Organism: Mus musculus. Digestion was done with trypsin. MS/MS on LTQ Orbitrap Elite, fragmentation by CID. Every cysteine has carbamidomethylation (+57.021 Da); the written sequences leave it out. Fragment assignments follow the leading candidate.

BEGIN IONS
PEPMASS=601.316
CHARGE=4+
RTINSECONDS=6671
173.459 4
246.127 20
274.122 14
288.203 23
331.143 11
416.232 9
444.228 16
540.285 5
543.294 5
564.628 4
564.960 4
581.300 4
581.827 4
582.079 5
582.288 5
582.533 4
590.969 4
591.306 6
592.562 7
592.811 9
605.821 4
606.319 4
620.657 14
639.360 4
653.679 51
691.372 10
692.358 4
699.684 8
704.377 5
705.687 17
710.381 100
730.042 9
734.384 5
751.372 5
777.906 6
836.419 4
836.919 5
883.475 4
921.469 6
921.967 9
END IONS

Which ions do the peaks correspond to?
a_2 (246.127), b_2 (274.122), y_2 (288.203), b_3 (331.143), a_4 (416.232), b_4 (444.228), y_4 (540.285), b_5 (543.294), y_17+++ (564.628), y_17+++ isotope (564.960), y_12++ (605.821), y_12++ isotope (606.319), y_19+++ (620.657), y_5 (639.360), y_20+++ (653.679), y_21+++ (691.372), b_22+++ (705.687), y_22+++ (710.381), y_15++ (734.384), y_16++ (777.906), y_7 (883.475), y_19-H2O++ (921.469), y_19-NH3++ (921.967)

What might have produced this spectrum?
CLGIVAPHSSGLGGGGVMLVHDIR
Reliability: 0.99

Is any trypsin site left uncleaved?
Missed sites: 0.

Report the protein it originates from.
Glutathione hydrolase 7 (Ggt7, Q99JP7), residues 173 to 196.

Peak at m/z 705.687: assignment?
mz=705.687; ion=b_22+++; description=the first 22 residues (CLGIVAPHSSGLGGGGVMLVHD), charge 3+